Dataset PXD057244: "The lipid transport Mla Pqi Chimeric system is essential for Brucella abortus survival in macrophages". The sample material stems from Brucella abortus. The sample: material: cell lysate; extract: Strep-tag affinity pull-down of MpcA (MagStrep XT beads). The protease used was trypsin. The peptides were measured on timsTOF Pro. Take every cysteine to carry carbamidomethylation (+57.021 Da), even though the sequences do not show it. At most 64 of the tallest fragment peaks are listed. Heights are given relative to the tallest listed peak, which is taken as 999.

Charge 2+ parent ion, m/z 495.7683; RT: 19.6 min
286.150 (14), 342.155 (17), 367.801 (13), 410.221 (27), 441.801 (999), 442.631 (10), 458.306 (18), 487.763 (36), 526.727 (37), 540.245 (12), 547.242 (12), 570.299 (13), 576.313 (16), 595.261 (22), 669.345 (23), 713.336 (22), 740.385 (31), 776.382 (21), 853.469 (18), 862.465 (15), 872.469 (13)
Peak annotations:
669.345,y(6)
740.385,y(7)
853.469,y(8)
Peptide: HIAWGPGPR - probable, 90%
Modified residues: none
Elemental formula: C46H67N15O10
Theoretical neutral mass: 989.5195 Da
Precursor mass error: +2.5 ppm
Explained intensity: 5%
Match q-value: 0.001
Measured neutral mass: 989.522 Da
Order not fixed by the main ion series: W4-R9